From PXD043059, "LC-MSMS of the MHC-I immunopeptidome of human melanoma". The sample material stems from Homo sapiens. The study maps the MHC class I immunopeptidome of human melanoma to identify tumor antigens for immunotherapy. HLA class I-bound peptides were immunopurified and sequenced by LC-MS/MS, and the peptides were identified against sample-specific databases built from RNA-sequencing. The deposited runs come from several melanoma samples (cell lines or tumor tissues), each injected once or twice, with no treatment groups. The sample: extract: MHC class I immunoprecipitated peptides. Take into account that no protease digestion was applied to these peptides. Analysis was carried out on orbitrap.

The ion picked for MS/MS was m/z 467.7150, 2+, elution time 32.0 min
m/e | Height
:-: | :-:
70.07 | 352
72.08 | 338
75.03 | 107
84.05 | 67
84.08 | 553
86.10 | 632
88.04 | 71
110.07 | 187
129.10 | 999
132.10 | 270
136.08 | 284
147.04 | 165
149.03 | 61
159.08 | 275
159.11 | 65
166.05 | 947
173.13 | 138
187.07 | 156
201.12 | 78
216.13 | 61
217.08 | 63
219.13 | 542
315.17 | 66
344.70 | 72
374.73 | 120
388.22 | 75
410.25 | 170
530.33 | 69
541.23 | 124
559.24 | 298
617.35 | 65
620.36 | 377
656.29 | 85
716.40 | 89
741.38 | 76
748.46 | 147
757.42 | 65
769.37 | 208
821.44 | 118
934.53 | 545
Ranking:
- KADEDPIM(+15.99) - almost certain
Mods: oxidation on M8 | Formula: C38H63N9O16S | Monoisotopic mass: 933.4113 Da | Matched intensity: 38% | Protein match: Nuclear transport factor 2 (NUTF2, P61970) | Position in protein: 90-97 | Organism: Homo sapiens | Neutral mass: 933.415 Da
Interpreted peaks: 166.05: y1, 315.17: b3, 559.24: b5, 656.29: b6, 769.37: b7, 541.23: b5-18, 741.38: a7, 70.07: immonium P, 84.05: immonium E-18, 84.08: immonium K-17, 86.10: immonium L/I, 88.04: immonium D